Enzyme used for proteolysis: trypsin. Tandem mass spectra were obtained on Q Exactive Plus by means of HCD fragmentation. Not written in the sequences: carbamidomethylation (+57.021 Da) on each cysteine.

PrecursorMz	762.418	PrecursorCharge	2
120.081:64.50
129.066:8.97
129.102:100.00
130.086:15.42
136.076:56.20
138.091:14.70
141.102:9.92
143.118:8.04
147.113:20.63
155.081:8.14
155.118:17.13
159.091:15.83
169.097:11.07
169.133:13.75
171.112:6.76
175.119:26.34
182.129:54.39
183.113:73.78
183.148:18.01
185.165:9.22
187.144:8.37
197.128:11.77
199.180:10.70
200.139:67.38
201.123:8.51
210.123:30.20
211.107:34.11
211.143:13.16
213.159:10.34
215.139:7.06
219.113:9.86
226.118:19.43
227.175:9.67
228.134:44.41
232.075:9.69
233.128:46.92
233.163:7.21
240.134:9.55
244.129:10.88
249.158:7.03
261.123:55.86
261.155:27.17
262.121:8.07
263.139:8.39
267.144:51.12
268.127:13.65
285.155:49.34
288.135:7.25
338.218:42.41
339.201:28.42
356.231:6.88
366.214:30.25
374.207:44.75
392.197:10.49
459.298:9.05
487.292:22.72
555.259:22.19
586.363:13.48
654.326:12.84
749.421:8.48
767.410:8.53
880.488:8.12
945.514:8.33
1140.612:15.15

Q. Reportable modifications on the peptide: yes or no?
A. Modifications to report: none.

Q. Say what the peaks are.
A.
129.10 y1-H2O
130.09 y1-NH3
136.08 immonium Y
147.11 y1
200.14 a2
210.12 b2-H2O
211.11 b2-NH3
228.13 b2
244.13 y2-NH3
261.16 y2
267.14 b3-H2O
268.13 b3-NH3
285.16 b3
366.21 b4-H2O
374.21 int PYI
392.20 y3
487.29 int PYII
555.26 y4
586.36 int PYIIV
654.33 y5
749.42 int PYIIVY
767.41 y6
880.49 y7
1140.61 y9

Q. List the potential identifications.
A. QVGVPYIIVYMNK - very strong

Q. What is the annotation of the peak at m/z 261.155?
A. Peak at m/z 261.155, assigned y2: the last 2 residues (NK), charge 1+.